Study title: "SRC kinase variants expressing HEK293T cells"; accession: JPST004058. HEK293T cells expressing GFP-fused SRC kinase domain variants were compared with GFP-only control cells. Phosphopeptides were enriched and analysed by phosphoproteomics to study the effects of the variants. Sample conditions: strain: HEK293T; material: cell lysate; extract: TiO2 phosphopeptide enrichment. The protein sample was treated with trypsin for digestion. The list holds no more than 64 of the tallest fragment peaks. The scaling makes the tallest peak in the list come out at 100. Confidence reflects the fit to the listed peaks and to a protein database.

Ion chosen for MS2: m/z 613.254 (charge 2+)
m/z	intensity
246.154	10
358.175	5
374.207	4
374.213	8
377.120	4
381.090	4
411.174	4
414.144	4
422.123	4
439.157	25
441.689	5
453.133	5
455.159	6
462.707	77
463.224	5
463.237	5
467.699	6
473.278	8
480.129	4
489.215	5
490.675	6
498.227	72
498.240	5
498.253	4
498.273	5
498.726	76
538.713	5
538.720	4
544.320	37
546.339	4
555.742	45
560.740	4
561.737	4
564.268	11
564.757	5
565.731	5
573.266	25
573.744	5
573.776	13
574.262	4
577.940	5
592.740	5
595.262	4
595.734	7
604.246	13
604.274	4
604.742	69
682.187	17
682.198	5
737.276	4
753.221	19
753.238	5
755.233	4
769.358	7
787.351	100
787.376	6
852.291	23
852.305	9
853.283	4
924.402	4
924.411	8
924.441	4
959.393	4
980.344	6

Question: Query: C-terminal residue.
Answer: R, that is, arginine.

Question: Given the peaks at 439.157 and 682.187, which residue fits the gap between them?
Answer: It works out to 243.030, which fits tyrosine (Y) with phosphorylation (residue mass 243.030).

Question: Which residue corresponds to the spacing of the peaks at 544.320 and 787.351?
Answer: The separation is 243.031, consistent with tyrosine (Y) with phosphorylation at residue mass 243.030.

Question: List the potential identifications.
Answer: {"DDAHY[+79.9663]AVQAR": 0.99}

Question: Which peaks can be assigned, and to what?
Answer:
* 246.154 = y2
* 374.213 = y3
* 473.278 = y4
* 544.320 = y5
* 787.351 = y6
* 924.411 = y7
* 462.707 = y7^2
* 498.227 = y8^2
* 555.742 = y9^2
* 439.157 = b4
* 682.187 = b5
* 753.221 = b6
* 377.120 = b6^2
* 852.291 = b7
* 980.344 = b8
* 490.675 = b8^2
* 564.268 = precursor-H3PO4^2
* 604.246 = precursor-H2O^2
* 604.742 = precursor-NH3^2
* 414.144 = int. Y[+79.9663]AV

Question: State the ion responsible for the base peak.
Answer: Peak m/z 787.351 -> y6: the last 6 residues (YAVQAR), charge 1+.

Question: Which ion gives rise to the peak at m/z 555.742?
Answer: The peak at m/z 555.742 is the ion y9^2, which here means the last 9 residues (DAHYAVQAR), charge 2+.

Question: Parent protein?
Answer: GTP-binding protein 4 (GTPBP4, Q9BZE4), residues 535 to 544.